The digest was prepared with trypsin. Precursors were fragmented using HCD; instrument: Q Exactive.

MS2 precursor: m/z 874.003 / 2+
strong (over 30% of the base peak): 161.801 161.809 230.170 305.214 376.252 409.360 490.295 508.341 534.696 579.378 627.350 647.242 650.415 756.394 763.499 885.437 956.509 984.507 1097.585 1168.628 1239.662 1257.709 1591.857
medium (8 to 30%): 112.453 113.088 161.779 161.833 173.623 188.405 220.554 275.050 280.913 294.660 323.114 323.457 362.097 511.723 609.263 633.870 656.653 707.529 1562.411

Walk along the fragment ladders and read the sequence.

The precursor, m/z 874.003 with charge state 2+, has neutral mass 1745.991 Da.

The y ladder begins at 19.018 (water plus a proton) and is read from the C-terminus:
y2 508.341: +489.323 = maybe G + K(+304.21); order not shown
y3 579.378: +71.037 = A
y4 650.415: +71.037 = A
y5 763.499: +113.084 = L/I
y? 1257.709: +494.210 = an open gap
Whole peptide (MH+) minus the last y ion: 489.29 = maybe A + N, or G + Q, after taking off the terminal +304.21; order not shown

From the N-terminus, the b series, with one proton (1.007) as its origin:
b1 376.252: +375.245 = A with the terminal +304.21
b2 490.295: +114.043 = N
b3 627.350: +137.055 = H
b4 756.394: +129.044 = E
b5 885.437: +129.043 = E
b6 984.507: +99.070 = V
b7 1097.585: +113.078 = L/I
b8 1168.628: +71.043 = A
b9 1239.662: +71.034 = A
(MH+ - H2O) less the final b ion: 489.33 = maybe G + K(+304.21); order not shown

Sequence with mass gaps: (+304.21)-ANHEEVLAA{489.323}. Read L as L or I.

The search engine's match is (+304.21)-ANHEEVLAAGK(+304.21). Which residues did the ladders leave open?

The gap of 489.323 is GK(+304.21), calculated 489.324.
Calculated mass 1745.992 Da; observed 1745.991 Da.

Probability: 0.99
What each peak is:
508.341	y2+
579.378	y3+
650.415	y4+
763.499	y5+
1257.709	y9+
376.252	b1+
490.295	b2+
627.350	b3+
756.394	b4+
885.437	b5+
984.507	b6+
1097.585	b7+
1168.628	b8+
1239.662	b9+
956.509	a6+
305.214	tag ion